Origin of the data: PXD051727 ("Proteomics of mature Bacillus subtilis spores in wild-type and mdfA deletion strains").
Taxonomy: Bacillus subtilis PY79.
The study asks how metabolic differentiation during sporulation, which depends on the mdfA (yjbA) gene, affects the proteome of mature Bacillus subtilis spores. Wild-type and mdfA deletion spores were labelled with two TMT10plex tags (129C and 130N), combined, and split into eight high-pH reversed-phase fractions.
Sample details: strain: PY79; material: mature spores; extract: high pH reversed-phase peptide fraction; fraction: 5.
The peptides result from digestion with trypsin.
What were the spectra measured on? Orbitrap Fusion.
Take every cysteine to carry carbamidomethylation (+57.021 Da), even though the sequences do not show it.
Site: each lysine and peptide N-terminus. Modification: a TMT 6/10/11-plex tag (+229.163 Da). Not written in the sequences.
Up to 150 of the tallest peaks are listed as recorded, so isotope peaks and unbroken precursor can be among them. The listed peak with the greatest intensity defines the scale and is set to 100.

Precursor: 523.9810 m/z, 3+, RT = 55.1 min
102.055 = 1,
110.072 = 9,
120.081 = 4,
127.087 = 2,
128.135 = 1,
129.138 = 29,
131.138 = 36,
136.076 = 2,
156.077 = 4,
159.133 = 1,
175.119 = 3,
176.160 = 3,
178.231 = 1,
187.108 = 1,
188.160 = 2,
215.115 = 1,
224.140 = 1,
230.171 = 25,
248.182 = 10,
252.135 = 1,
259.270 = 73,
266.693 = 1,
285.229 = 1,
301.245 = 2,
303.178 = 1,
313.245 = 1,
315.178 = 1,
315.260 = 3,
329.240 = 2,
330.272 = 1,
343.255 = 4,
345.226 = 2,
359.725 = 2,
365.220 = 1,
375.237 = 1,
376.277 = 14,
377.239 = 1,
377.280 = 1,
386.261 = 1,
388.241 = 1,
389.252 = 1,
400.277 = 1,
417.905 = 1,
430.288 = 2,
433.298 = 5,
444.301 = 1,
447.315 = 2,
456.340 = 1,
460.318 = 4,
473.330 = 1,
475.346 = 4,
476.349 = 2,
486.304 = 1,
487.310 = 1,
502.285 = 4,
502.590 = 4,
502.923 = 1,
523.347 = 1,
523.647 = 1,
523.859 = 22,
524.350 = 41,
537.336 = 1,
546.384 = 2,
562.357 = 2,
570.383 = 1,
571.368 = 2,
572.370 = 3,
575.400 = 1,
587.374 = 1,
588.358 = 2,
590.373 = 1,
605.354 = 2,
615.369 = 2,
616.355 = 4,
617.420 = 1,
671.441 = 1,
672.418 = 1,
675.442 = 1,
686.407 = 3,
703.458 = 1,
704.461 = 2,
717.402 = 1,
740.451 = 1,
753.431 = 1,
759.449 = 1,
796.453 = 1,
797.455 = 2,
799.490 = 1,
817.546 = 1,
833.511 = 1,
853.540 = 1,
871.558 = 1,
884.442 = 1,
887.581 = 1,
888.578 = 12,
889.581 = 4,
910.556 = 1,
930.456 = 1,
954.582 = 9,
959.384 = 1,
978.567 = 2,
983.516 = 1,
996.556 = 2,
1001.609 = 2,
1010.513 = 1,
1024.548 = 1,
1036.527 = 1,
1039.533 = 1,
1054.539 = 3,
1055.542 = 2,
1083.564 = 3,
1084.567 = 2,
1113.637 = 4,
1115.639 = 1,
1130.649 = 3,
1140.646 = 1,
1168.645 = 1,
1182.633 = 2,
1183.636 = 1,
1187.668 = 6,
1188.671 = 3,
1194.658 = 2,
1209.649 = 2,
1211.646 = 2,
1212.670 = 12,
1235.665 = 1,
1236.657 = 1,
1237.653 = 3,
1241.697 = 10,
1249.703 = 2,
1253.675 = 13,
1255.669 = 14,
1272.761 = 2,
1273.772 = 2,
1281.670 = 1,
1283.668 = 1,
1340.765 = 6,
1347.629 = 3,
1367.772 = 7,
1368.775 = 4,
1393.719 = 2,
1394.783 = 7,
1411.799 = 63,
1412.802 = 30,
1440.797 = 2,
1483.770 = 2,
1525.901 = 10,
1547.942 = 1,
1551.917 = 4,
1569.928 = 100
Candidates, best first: not identified
Measured neutral mass: 1568.921 Da